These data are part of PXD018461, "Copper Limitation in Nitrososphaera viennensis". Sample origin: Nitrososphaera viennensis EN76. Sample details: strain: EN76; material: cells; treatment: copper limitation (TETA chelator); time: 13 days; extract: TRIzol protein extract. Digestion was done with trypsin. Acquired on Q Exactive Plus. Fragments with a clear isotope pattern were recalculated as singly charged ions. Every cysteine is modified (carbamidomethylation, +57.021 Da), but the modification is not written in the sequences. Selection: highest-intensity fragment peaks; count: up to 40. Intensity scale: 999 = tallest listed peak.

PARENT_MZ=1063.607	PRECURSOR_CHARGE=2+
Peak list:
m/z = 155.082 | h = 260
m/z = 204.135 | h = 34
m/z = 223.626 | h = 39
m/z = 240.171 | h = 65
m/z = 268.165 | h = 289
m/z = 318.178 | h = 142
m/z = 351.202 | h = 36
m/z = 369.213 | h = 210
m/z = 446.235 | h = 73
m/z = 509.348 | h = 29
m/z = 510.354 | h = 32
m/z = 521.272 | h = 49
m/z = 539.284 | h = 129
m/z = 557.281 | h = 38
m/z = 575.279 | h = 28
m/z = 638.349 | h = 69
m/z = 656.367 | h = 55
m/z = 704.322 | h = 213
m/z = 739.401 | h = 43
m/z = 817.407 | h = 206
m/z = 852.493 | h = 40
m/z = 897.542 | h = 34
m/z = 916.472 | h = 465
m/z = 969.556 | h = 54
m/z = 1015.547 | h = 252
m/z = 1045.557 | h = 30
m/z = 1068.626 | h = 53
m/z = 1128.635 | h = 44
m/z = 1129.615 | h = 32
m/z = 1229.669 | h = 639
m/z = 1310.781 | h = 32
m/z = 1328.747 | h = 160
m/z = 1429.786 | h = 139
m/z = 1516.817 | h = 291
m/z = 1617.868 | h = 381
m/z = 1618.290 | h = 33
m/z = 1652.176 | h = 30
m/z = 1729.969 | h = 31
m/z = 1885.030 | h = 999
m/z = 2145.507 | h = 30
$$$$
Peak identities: y2 +KG = 204.135, y4 +GG = 318.178, y5 +Q = 446.235, y6 +E = 575.279, y7 +E = 704.322, y8 +I = 817.407, y9 +V = 916.472, y10 +V = 1015.547, y11 +L = 1128.635, y12 +T = 1229.669, y13 +V = 1328.747, y14 +T = 1429.786, y15 +S = 1516.817, y16 +T = 1617.868, y19 +PGI = 1885.030, b5 = 509.348, b9 = 897.542, y13-NH3++ = 656.367, PG internal = 155.082, IPG internal = 268.165, PGIT internal = 369.213
Best hit: KIPGITSTVTLVVIEEQGGKG 0.99
Mods: none | Molecular formula: C94H164N24O31 | Calculated monoisotopic mass: 2125.1994 Da | Intensity explained: 85% | Bond coverage: 15 of 20 | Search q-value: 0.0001 | Protein match: Putative transcriptional regulator, AsnC family (NVIE_029540, A0A060HW21) | Observed mass: 2125.199 Da | Order not shown by the fragments: K1-I2, P3-I5, K20-G21